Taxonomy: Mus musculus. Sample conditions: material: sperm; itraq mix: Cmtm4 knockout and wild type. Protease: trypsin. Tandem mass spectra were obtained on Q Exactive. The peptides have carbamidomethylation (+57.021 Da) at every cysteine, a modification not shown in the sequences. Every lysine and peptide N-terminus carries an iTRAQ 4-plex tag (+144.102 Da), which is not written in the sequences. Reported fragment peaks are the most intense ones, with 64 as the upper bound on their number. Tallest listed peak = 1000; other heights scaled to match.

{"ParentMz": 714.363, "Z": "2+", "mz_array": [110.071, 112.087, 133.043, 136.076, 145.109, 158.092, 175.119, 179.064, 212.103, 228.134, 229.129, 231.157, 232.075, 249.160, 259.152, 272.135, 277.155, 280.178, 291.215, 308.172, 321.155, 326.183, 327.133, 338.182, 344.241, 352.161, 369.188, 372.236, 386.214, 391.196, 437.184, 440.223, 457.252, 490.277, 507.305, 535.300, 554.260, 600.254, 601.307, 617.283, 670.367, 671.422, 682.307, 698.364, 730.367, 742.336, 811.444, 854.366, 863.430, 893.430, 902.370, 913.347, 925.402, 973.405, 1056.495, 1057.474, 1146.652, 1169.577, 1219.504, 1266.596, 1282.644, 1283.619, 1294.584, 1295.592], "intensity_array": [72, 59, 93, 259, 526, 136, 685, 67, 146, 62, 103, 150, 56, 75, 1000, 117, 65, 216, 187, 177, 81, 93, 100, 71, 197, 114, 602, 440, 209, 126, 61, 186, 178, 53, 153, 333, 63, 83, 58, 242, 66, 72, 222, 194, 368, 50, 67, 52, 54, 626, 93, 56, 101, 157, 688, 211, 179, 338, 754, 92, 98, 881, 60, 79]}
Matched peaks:
175.119,y1
386.214,y3
457.252,y4
617.283,y5
730.367,y6
893.430,y7
1056.495,y8
1169.577,y9
259.152,b1
372.236,b2
535.300,b3
698.364,b4
811.444,b5
158.092,y1-NH3
272.135,y2-NH3
369.188,y3-NH3
440.223,y4-NH3
600.254,y5-NH3
231.157,a1
344.241,a2
507.305,a3
670.367,a4
212.103,internal-PN
232.075,internal-CA
249.160,internal-IY-CO
277.155,internal-IY
327.133,internal-YY
437.184,internal-YLC
112.087,Imm-R-NH3
133.043,Imm-C(cam)
136.076,Imm-Y
145.109,cleaved tag
Best candidate: NIYYLCAPNR (firm, 99%)
Elemental formula: C61[13C]3H98N17[15N]O17S; Monoisotopic mass: 1426.7149 Da; Intensity explained: 64%; Bond coverage: 8 of 9; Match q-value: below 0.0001; Observed mass: 1426.711 Da